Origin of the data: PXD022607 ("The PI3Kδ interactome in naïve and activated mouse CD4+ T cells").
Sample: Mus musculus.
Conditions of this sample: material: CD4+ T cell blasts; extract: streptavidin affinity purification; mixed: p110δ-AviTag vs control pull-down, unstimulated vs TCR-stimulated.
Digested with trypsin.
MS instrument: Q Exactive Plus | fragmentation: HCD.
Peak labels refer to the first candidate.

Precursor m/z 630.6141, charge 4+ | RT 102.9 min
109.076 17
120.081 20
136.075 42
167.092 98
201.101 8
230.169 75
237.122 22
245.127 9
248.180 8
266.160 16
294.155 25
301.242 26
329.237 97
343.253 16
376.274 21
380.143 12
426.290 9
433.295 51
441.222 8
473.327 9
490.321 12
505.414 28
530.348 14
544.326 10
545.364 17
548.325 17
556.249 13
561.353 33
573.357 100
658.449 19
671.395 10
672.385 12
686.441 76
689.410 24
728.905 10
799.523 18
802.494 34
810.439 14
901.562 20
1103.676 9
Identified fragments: y1 +K(+229.16) = 376.27, y2 +G = 433.30, y3 +Q = 561.35, y4 +Q = 689.41, y5 +I = 802.49, y6 +V = 901.56, y7++ +H(+57.02) = 548.33, y9++ +FV = 671.40, y10++ +D = 728.91, y11++ +Y = 810.44, b1 +(+229.16)-V = 329.24, b2 +P = 426.29, b3 +F = 573.36, b4 +I = 686.44, b5 +L = 799.52, y3-NH3 = 544.33, y4-NH3 = 672.39, a1 = 301.24, a3 = 545.36, a4 = 658.45, int(PF) = 245.13, int(VH(+57.02)-CO) = 266.16, int(VH(+57.02)) = 294.16, int(TYD) = 380.14, int(FVH(+57.02)) = 441.22, int(DFVH(+57.02)) = 556.25, immonium F = 120.08, immonium Y = 136.08, intact tag = 230.17
ID: (+229.16)-VPFILTYDFVH(+57.02)VIQQGK(+229.16), strong
Monoisotopic mass: 2518.4354 Da; Measured neutral mass: 2518.427 Da; Residues the ladder does not order: F9-V10